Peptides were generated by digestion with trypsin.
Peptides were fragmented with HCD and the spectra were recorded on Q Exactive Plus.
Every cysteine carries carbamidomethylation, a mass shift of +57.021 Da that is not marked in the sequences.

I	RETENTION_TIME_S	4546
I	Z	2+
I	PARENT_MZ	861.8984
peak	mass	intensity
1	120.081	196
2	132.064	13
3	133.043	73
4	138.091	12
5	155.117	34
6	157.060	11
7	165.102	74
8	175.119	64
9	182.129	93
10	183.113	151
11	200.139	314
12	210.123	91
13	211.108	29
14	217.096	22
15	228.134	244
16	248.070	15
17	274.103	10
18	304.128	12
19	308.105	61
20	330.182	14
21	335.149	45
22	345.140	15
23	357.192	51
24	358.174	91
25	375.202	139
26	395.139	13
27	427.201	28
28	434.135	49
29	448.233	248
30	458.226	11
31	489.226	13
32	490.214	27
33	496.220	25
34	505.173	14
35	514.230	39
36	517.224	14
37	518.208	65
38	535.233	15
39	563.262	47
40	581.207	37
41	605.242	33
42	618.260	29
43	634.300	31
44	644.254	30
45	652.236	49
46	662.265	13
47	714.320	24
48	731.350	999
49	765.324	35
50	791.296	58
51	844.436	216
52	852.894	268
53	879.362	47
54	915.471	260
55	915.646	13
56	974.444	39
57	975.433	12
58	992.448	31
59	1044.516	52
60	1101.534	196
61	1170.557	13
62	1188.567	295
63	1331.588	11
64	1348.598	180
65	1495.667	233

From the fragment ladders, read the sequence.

For precursor m/z 861.8984 and charge 2+: neutral mass 1721.782 Da.

y ions read from the C-terminal end; the starting point is water plus a proton (19.018):
y1 175.119: +156.101 = R
y2 335.149: +160.030 = C(+57.02)
y3 448.233: +113.084 = L/I
y4 563.262: +115.029 = D
y5 634.300: +71.038 = A
y6 731.350: +97.050 = P
y7 844.436: +113.086 = L/I
y8 915.471: +71.035 = A
y9 1044.516: +129.045 = E
y10 1101.534: +57.018 = G
y11 1188.567: +87.033 = S
y12 1348.598: +160.031 = C(+57.02)
y13 1495.667: +147.069 = F
From: last y ion; to: whole peptide (MH+); difference: 227.12 = a gap consistent with A + R, or L/I + N, or Q + V

Reading the b ions from the N-terminus, with a proton (1.007) as the start:
b2 228.134: +227.127 = a gap consistent with A + R, or L/I + N, or Q + V
b3 375.202: +147.068 = F
b4 535.233: +160.031 = C(+57.02)
b(n) 879.362: +344.129 = an unread stretch
b(n) 992.448: +113.086 = L/I

Partial sequence: (227.127 Da)FCSGEALPADLCR. I and L are not distinguished.

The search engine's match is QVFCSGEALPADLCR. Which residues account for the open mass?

227.127: QV, 227.127 by calculation
The peptide's calculated mass is 1721.787 Da.

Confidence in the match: very strong, 99%
Peak annotations: 175.119 = y1, 335.149 = y2, 448.233 = y3, 563.262 = y4, 634.300 = y5, 731.350 = y6, 844.436 = y7, 915.471 = y8, 1044.516 = y9, 1101.534 = y10, 1188.567 = y11, 1348.598 = y12, 1495.667 = y13, 228.134 = b2, 375.202 = b3, 535.233 = b4, 879.362 = b8, 992.448 = b9, 714.320 = y6-17, 1170.557 = y11-18, 210.123 = b2-18, 211.108 = b2-17, 357.192 = b3-18, 358.174 = b3-17, 517.224 = b4-18, 518.208 = b4-17, 605.242 = b5-17, 662.265 = b6-17, 791.296 = b7-17, 974.444 = b9-18, 200.139 = a2, 852.894 = parent-18^2, 248.070 = int(CS), 274.103 = int(SGE), 308.105 = int(FC), 345.140 = int(SGEA), 395.139 = int(FCS), 434.135 = int(CSGE), 120.081 = imm(F), 133.043 = imm(C(cam))